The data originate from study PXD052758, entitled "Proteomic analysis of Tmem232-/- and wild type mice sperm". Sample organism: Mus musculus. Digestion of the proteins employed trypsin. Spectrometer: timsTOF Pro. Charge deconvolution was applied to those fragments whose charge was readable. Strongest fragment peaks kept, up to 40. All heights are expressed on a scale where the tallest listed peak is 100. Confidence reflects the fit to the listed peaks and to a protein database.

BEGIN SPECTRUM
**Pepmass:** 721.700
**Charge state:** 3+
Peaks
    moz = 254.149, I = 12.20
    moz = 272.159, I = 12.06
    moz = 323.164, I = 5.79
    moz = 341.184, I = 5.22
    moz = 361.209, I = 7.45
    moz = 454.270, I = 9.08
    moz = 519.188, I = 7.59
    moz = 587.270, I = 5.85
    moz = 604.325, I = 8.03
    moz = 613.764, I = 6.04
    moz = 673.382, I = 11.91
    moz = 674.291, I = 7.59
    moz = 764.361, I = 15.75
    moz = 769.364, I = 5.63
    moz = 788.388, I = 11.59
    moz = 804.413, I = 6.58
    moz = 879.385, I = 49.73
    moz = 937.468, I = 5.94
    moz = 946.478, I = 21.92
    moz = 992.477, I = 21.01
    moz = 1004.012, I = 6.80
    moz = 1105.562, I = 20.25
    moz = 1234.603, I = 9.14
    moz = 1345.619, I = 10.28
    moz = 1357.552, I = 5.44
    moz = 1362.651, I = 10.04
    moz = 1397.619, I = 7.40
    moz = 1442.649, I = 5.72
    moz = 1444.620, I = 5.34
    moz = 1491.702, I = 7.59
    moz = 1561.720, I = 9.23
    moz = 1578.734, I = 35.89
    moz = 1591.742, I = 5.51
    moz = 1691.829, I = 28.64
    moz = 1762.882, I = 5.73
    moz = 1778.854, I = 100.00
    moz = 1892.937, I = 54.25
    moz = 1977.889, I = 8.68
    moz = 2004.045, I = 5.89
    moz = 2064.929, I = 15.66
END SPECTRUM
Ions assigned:
m/z 361.209: y3+
m/z 604.325: y5+
m/z 764.361: y6+
m/z 879.385: y7+
m/z 992.477: y8+
m/z 1105.562: y9+
m/z 1234.603: y10+
m/z 1362.651: y11+
m/z 1491.702: y12+
m/z 1578.734: y13+
m/z 1691.829: y14+
m/z 1778.854: y15+
m/z 946.478: y16++
m/z 272.159: b3+
m/z 1345.619: y11-NH3+
m/z 1561.720: y13-NH3+
m/z 937.468: y16-H2O++
m/z 254.149: b3-H2O+
m/z 454.270: b5-H2O+
m/z 519.188: int(DC[Carbamidomethyl]DK)
Peptide call: GTLLSLSEQELLDC[Carbamidomethyl]DKVDK
ID confidence: 0.99
Not ruled out: nothing close
Mods: carbamidomethylation on C14
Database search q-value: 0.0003
Source protein: Cathepsin F (Ctsf, Q9R013)
Location: 291-309
Neutral mass: 2162.078 Da